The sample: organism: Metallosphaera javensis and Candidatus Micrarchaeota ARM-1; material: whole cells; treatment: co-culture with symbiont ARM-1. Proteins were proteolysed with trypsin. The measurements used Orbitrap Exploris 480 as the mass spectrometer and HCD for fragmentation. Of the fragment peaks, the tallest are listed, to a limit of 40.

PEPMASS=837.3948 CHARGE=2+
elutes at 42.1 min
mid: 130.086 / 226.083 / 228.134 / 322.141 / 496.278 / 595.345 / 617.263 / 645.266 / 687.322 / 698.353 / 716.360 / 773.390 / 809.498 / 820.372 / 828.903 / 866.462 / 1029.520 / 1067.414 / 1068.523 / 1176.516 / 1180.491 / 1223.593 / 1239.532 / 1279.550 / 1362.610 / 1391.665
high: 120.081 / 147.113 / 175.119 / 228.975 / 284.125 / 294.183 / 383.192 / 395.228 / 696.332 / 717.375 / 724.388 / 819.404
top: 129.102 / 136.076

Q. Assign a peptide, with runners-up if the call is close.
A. {"YDATGHYGDSIVTFK": "99%"}

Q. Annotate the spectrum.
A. 147.113 is y1 +K, 294.183 is y2 +F, 395.228 is y3 +T, 866.462 is y8, 1029.520 is y9 +Y, 1223.593 is y11 +GH, 698.353 is y13(2+) +AT, 645.266 is b6, 1067.414 is b10, 1180.491 is b11 +I, 1279.550 is b12 +V, 129.102 is y1-18, 130.086 is y1-17, 1362.610 is b13-18, 322.141 is a3, 120.081 is immonium F, 136.076 is immonium Y

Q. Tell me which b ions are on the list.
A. b6, b10, b11 and b12.

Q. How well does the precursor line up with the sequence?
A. Calculation gives m/z 837.3939, hence an error of +1.0 ppm.

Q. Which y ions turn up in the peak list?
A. y1, y2, y3, y8, y9, y11 and y13.